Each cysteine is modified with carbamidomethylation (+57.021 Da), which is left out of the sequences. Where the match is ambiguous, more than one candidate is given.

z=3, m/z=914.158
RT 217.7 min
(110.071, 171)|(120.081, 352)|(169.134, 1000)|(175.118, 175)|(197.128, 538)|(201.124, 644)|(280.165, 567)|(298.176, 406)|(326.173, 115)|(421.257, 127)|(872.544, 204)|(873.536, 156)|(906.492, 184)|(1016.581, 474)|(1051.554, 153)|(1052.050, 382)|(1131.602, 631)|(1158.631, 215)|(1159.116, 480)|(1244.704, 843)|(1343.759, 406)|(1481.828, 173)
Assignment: DLPVTIYESELHVIDGSPQLIFVR [90%]
Modifications: none
Matched intensity: 77%
Fragment matches: {"110.071": "Imm-H", "120.081": "Imm-F", "169.134": "internal PV-CO", "175.118": "y1", "197.128": "internal PV", "201.124": "a2", "298.176": "a3", "326.173": "b3", "421.257": "y3", "872.544": "y7", "1016.581": "y9", "1051.554": "y18^2", "1131.602": "y10", "1158.631": "y20^2", "1244.704": "y11", "1343.759": "y12"}

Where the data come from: Digestion enzyme: trypsin. The data come from Q Exactive.